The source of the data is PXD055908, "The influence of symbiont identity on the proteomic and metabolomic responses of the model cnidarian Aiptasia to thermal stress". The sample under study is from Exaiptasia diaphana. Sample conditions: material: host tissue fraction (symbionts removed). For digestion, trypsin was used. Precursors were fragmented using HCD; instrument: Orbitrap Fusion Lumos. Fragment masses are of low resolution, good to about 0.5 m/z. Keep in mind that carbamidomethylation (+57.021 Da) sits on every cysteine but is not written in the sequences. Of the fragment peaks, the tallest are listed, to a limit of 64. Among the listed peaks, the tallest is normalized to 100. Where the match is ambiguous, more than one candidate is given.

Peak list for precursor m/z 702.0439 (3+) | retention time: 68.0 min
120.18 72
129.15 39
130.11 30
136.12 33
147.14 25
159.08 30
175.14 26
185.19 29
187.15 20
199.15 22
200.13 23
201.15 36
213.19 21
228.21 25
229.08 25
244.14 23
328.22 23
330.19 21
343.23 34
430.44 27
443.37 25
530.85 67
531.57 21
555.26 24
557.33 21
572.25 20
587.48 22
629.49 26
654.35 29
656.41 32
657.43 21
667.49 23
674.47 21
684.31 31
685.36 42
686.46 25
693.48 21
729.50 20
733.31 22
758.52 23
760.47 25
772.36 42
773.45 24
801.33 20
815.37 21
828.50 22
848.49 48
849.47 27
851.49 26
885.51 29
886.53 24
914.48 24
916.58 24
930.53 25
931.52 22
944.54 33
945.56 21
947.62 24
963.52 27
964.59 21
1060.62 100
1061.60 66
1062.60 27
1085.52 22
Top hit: TTLASQTVEIPDDVQVFLK (0.90)
PTMs: none | Chemical formula: C94H154N22O32 | Mass error: -0.0 ppm | Source protein: Large ribosomal subunit protein uL6 (A0A913Y6I0) | Residues: 3-21 | Species: Exaiptasia diaphana | Neutral mass: 2103.110 Da | Order not fixed by the main ion series: T1-E9, V14-L18
Ions assigned: imm F = 120.18, y1-H2O = 129.15, y1 = 147.14, a2 = 175.14, y9++ = 530.85, y10++ = 587.48, b7-H2O = 685.36, y6 = 733.31, y7 = 848.49, y8 = 963.52, y8 M+1 = 964.59, y9 = 1060.62, y9 M+1 = 1061.60